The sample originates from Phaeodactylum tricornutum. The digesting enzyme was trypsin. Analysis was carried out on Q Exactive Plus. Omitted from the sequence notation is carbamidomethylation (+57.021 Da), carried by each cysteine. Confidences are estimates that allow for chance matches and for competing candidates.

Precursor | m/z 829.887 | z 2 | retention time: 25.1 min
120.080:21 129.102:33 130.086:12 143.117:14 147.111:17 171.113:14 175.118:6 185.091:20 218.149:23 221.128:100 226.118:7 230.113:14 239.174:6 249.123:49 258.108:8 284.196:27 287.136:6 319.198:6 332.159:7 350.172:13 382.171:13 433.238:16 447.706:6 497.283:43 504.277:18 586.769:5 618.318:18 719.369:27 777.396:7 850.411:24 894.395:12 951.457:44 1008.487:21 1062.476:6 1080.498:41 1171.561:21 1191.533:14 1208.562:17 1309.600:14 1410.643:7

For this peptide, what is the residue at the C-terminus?
Lysine, i.e. K.

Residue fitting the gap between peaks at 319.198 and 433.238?
Between the peaks lies a gap of 114.040, matching asparagine (N), for which the residue mass is 114.043.

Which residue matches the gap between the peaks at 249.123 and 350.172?
It works out to 101.049, which fits threonine (T) (residue mass 101.048).

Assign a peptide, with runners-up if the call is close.
1) TFTTQETMTNANTAK, 0.99

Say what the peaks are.
imm(F) at 120.080, y1-H2O at 129.102, y1-NH3 at 130.086, y1 at 147.111, y2 at 218.149, a2 at 221.128, internal-TQ at 230.113, b2 at 249.123, internal-QE at 258.108, internal-TNA at 287.136, y3 at 319.198, b3-H2O at 332.159, b3 at 350.172, y4 at 433.238, y5 at 504.277, y6 at 618.318, y7 at 719.369, y8 at 850.411, y9 at 951.457, y10-H2O at 1062.476, y10 at 1080.498, y11-NH3 at 1191.533, y11 at 1208.562, y12 at 1309.600, y13 at 1410.643